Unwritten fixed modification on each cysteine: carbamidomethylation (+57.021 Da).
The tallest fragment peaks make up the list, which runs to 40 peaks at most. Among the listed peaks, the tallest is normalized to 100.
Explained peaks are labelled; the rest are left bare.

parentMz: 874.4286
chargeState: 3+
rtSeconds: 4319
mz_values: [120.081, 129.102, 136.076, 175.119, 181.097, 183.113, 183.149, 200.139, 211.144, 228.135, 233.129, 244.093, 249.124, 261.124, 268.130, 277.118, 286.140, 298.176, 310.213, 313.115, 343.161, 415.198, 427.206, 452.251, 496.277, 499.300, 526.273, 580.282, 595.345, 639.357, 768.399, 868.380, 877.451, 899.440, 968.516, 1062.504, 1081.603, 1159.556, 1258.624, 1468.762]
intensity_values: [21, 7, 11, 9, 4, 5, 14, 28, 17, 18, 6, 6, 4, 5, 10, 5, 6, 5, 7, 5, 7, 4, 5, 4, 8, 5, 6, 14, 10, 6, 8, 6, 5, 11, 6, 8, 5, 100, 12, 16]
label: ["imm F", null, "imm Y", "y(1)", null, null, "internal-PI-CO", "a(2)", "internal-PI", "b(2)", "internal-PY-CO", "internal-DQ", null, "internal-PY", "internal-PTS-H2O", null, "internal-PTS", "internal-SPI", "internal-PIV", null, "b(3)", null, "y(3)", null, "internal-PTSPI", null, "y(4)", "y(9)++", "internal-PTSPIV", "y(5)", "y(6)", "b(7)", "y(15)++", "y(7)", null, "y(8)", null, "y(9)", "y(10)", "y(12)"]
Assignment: NLDQSYFPTSPIVPYMEIVHDR (prob. 0.99)
Elemental formula: C119H177N29O36S; Theoretical neutral mass: 2620.2632 Da; Error: +0.3 ppm; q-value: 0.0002; Neutral mass: 2620.264 Da

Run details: Protein cleavage by trypsin. The instrument was Orbitrap Exploris 480, and the fragmentation method was HCD.